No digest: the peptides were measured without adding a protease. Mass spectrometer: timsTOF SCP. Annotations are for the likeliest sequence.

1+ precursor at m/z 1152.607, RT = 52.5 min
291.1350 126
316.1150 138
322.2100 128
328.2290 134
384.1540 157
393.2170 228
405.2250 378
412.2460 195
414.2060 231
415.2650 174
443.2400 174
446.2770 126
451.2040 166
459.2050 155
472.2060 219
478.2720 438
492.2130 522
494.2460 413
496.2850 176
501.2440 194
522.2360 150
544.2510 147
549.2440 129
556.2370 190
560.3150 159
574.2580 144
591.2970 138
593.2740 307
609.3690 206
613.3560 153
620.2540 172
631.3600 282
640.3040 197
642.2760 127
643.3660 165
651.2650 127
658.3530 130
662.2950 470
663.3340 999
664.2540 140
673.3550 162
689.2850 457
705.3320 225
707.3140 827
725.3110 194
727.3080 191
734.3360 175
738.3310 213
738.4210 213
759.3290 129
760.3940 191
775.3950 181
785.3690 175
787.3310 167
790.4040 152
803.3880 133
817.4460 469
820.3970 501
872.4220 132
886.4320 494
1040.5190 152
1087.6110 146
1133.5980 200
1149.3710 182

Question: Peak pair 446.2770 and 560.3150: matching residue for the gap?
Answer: Gap: 114.0380 | Match: asparagine (N) | Residue mass: 114.0429

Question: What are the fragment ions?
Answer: y3 +LWK at 446.2770, y4 +N at 560.3150, y5 +A at 631.3600, y6 +W at 817.4460, b4 at 522.2360, b5 +A at 593.2740, b6 +N at 707.3140, b7 +L at 820.3970, b7-NH3 at 803.3880, a4 at 494.2460, int TYW at 451.2040

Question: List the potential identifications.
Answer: ATYWANLWK - 99%

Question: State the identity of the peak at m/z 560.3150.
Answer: At m/z 560.3150 the ion is y4, which denotes the last 4 residues (NLWK), charge 1+.

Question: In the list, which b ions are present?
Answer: b4, b5, b6 and b7.

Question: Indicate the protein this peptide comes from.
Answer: Claudin-10 (CLDN10, P78369), residues 43 to 51.

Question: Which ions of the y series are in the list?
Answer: y3, y4, y5 and y6.